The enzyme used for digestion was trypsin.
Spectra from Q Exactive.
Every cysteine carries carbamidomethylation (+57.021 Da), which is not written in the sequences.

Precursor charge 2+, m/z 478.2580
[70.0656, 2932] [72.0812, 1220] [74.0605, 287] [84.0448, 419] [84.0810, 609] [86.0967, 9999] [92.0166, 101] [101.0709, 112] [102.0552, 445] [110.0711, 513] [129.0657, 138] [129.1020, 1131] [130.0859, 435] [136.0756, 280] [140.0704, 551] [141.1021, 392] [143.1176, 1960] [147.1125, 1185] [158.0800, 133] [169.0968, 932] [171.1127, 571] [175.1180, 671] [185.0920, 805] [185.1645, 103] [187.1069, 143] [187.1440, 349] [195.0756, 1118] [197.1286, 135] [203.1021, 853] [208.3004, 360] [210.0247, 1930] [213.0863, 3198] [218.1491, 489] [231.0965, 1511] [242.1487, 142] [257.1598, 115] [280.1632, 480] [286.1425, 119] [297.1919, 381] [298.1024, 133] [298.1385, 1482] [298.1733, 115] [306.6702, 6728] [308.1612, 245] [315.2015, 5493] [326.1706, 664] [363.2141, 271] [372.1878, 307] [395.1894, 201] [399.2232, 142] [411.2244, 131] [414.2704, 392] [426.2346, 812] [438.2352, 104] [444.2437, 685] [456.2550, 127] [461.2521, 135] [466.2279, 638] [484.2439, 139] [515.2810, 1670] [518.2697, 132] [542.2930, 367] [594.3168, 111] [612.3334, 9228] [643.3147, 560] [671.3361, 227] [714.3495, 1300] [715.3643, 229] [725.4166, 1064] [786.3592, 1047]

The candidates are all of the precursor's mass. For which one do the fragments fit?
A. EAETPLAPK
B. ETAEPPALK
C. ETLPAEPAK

(C)

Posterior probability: 99%
What each peak is: 70.0656 [imm(P)]; 74.0605 [imm(T)]; 84.0448 [imm(E-H2O)]; 84.0810 [imm(K-NH3)]; 86.0967 [imm(L/I)]; 102.0552 [a_1+]; 129.1020 [y_1-H2O+]; 130.0859 [y_1-NH3+]; 141.1021 [int. PA-CO]; 147.1125 [y_1+]; 169.0968 [int. PA]; 203.1021 [a_2+]; 213.0863 [b_2-H2O+]; 218.1491 [y_2+]; 231.0965 [b_2+]; 297.1919 [y_3-H2O+]; 298.1385 [int. PAE]; 298.1733 [y_3-NH3+]; 306.6702 [y_6++]; 315.2015 [y_3+]; 326.1706 [b_3-H2O+]; 363.2141 [y_7++]; 395.1894 [int. PAEP]; 411.2244 [int. LPAE]; 426.2346 [y_4-H2O+]; 444.2437 [y_4+]; 466.2279 [int. PAEPA]; 515.2810 [y_5+]; 594.3168 [y_6-H2O+]; 612.3334 [y_6+]; 725.4166 [y_7+]